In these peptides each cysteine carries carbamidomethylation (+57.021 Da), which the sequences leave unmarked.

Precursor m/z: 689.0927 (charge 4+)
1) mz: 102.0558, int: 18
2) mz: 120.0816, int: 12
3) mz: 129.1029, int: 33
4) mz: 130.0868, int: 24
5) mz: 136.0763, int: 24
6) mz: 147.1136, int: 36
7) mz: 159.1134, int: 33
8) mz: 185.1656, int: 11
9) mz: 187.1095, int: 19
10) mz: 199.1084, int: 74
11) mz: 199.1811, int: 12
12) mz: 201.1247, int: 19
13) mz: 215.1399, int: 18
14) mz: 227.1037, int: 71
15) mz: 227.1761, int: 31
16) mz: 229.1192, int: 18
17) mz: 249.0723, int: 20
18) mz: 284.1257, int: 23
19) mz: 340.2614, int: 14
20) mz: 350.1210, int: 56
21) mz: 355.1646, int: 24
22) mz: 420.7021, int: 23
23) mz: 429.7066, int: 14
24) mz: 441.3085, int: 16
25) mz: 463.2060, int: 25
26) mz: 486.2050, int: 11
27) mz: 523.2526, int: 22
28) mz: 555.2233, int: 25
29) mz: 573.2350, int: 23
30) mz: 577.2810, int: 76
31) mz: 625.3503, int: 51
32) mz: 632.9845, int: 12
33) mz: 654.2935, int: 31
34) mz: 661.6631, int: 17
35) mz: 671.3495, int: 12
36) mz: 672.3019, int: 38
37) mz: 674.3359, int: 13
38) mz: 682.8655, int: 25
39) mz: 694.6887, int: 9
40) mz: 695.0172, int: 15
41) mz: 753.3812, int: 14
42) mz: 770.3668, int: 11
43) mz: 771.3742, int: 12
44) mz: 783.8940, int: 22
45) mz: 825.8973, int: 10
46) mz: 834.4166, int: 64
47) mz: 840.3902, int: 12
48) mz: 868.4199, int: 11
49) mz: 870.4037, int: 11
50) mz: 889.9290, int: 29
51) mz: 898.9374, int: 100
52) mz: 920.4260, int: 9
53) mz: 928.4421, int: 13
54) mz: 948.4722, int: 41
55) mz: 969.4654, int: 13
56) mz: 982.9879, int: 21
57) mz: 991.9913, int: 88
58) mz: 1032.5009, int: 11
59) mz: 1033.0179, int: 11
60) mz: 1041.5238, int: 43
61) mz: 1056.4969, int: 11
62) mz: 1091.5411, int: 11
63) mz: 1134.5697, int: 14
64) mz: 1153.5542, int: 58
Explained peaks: y1 at 147.1136, y11++ at 625.3503, y12++ at 682.8655, y14++ at 783.8940, y15++ at 834.4166, y16++ at 898.9374, y17++ at 948.4722, y18++ at 991.9913, y18+++ at 661.6631, y19++ at 1041.5238, y19+++ at 694.6887, y21++ at 1134.5697, b2 at 227.1037, b3 at 284.1257, b4 at 355.1646, b5 at 486.2050, b6 at 573.2350, b7 at 672.3019, b8 at 771.3742, y1-H2O at 129.1029, y1-NH3 at 130.0868, y15-NH3++ at 825.8973, y16-H2O++ at 889.9290, y18-H2O++ at 982.9879, y19-NH3++ at 1033.0179, b6-H2O at 555.2233, b7-H2O at 654.2935, b9-H2O at 840.3902, a2 at 199.1084, internal-SV-CO at 159.1134, internal-SV at 187.1095, internal-TV at 201.1247, internal-VE at 229.1192, imm. E at 102.0558, y19+++ isotope at 695.0172
Interpretation: PEGAMSVVSVETSDDGTTRRTETTVK
How sure: 0.99
Runners-up: nothing close
Molecular formula: C111H189N33O46S
Calculated mass: 2752.3185 Da
Precursor mass error: +8.4 ppm
Matched intensity: 65%
Protein match: Catenin delta-1 (CTNND1, O60716)

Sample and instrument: The sample was obtained from Homo sapiens. Recorded for this sample: method: Q Exactive, LC-MS/MS. Fragmentation was carried out by HCD.